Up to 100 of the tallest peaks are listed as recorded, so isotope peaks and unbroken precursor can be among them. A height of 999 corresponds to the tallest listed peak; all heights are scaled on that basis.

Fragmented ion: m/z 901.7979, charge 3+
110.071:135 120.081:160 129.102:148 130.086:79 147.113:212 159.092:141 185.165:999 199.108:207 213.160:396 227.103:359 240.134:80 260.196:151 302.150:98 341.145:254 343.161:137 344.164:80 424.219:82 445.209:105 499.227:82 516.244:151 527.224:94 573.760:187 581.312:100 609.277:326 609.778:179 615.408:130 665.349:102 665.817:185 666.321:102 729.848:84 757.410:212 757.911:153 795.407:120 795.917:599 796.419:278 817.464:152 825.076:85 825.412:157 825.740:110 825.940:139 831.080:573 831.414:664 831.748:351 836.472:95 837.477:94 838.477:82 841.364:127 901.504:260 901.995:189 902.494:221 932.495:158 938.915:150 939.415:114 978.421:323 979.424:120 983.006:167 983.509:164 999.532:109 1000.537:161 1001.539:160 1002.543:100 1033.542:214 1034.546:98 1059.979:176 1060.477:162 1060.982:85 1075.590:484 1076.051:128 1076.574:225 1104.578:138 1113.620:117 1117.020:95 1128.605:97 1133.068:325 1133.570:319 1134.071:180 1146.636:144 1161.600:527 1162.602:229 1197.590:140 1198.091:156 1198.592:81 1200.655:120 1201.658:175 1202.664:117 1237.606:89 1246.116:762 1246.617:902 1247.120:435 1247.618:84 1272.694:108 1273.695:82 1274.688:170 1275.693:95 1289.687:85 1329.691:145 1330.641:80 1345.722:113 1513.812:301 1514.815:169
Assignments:
147.113  y1 +K
260.196  y2 +I
615.408  y5 +IEI
817.464  y7 +SD
932.495  y8 +D
1033.542  y9 +T
1104.578  y10 +A
1161.600  y11 +G
1274.688  y12 +L
1345.722  y13 +A
1513.812  y15 +PA
757.410  y15 2+
825.940  y16 2+ +H
983.006  y18 2+ +WQ
1076.051  y19 2+ +W
1133.068  y20 2+ +N
1197.590  y21 2+ +E
1246.116  y22 2+ +P
831.080  y22 3+
213.160  b2 +VL
129.102  y1-H2O
130.086  y1-NH3
1237.606  y22-NH3 2+
185.165  a2
199.108  internal PE-CO
227.103  internal PE
240.134  internal PAA
341.145  internal PEN
527.224  internal PENW
841.364  internal PENWWQ
110.071  H immonium
159.092  W immonium
757.911  y15 2+ isotope
831.414  y22 3+ isotope
831.748  y22 3+ 2nd isotope
983.509  y18 2+ isotope
1034.546  y9 isotope
1133.570  y20 2+ isotope
1134.071  y20 2+ 2nd isotope
1162.602  y11 isotope
1198.091  y21 2+ isotope
1198.592  y21 2+ 2nd isotope
1246.617  y22 2+ isotope
1247.120  y22 2+ 2nd isotope
1247.618  y22 2+ 3rd isotope
1275.693  y12 isotope
1514.815  y15 isotope
Proposed peptide: VLPENWWQHPAALGATDSDIEIIK (secure, 99%)
Chemical formula: C124H187N31O37; Explained intensity: 59%; Bonds covered: 17 of 23; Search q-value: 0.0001; Precursor neutral mass: 2702.372 Da; Stretches of unproven order: V1-L2, W7-Q8, P10-A11, S18-D19, I20-I22

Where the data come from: Cleaved with trypsin. Mass spectrometer: Orbitrap Exploris 480. Fragmentation method: HCD.